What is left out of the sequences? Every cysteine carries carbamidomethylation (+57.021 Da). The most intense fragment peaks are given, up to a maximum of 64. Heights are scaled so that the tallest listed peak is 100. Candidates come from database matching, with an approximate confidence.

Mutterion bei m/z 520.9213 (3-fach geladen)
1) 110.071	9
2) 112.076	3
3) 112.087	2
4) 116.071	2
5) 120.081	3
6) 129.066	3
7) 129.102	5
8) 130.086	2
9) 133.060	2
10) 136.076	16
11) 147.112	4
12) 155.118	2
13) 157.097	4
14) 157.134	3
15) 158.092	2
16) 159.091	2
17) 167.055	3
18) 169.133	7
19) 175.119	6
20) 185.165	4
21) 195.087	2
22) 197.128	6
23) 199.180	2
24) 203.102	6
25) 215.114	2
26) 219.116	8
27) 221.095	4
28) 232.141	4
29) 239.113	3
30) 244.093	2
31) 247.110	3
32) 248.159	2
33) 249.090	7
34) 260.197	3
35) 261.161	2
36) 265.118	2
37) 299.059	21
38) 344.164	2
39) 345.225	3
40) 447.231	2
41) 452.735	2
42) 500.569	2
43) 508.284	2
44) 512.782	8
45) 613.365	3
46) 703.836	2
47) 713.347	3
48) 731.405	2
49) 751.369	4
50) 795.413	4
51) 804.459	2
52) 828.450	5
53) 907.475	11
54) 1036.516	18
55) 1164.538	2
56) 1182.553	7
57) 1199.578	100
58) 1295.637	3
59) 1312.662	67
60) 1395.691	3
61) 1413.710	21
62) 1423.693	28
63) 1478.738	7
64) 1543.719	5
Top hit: M[Oxidation]TIYERENYLGR
Estimated confidence: secure
Modified residues: oxidation on M1 | Bonds covered: 10 of 11 | Source protein: Beta-crystallin A4 (cryba4, Q52JI7) | Location: 107-118 | Observed mass: 1559.742 Da | Order taken from the database: E7-N8
Fragment assignments: 112.087 [imm(R-NH3)] | 136.076 [imm(Y)] | 158.092 [y(1)-NH3] | 175.119 [y(1)] | 215.114 [y(2)-NH3] | 221.095 [a(2)] | 232.141 [y(2)] | 244.093 [EN internal] | 249.090 [b(2)] | 344.164 [b(3)-H2O] | 345.225 [y(3)] | 508.284 [y(4)] | 751.369 [y(6)] | 907.475 [y(7)] | 1036.516 [y(8)] | 1182.553 [y(9)-NH3] | 1199.578 [y(9)] | 1295.637 [y(10)-NH3] | 1312.662 [y(10)] | 1395.691 [y(11)-H2O] | 1413.710 [y(11)]

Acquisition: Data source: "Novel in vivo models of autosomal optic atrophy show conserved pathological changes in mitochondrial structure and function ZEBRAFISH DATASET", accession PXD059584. The sample comes from Danio rerio. Digest: trypsin. Instrument = Q Exactive. Note that fragments of known charge are reported as if singly charged.